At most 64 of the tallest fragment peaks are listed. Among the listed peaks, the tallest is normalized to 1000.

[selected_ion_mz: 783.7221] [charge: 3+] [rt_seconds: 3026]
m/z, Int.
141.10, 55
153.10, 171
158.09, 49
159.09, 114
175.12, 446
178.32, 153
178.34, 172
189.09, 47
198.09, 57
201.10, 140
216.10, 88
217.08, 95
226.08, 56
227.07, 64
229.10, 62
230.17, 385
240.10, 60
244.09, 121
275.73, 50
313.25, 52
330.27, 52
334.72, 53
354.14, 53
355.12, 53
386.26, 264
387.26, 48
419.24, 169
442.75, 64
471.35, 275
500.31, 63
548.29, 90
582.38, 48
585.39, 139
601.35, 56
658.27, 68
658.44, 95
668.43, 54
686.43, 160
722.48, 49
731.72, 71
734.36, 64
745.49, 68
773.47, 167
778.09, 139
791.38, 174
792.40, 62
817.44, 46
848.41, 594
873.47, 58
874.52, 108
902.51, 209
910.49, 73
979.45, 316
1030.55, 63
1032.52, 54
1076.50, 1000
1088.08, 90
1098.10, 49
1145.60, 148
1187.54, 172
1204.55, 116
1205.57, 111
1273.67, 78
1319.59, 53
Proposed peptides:
1) LK[TMT6plex]NTSEQDQPMGGWEMIR [0.99]
Modified residues: a TMT 6/10/11-plex tag on K2
Error: -0.5 ppm
Matched intensity: 71%
Backbone bonds with an ion: 15 of 17
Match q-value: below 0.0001
From protein: Lamin-B1 (LMNB1, P20700)
Location: 456-473
Neutral mass: 2348.144 Da
Residues whose order the peaks leave open: L1-K2, M16-I17
Peak labels: {"y1-NH3": 158.09, "imm W": 159.09, "y1": 175.12, "int TS": 189.09, "int NT-H2O": 198.09, "int PM-CO": 201.10, "int NT": 216.10, "int SE": 217.08, "int PM": 229.10, "whole tag": 230.17, "int QD": 244.09, "b4-H2O(2+)": 334.72, "y3": 419.24, "b6-H2O(2+)": 442.75, "b2": 471.35, "y4": 548.29, "b3": 585.39, "a4": 658.44, "b4-H2O": 668.43, "b4": 686.43, "y5": 734.36, "b5": 773.47, "y6": 791.38, "y7": 848.41, "a6": 874.52, "b6": 902.51, "y8": 979.45, "y9": 1076.50, "b8": 1145.60, "y10-NH3": 1187.54, "y10": 1204.55, "b9": 1273.67, "y11": 1319.59}

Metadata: Species: Homo sapiens. Sample conditions: material: cultured cells. Digestion enzyme: trypsin. Tandem mass spectra were obtained on Orbitrap Fusion Lumos by means of HCD fragmentation.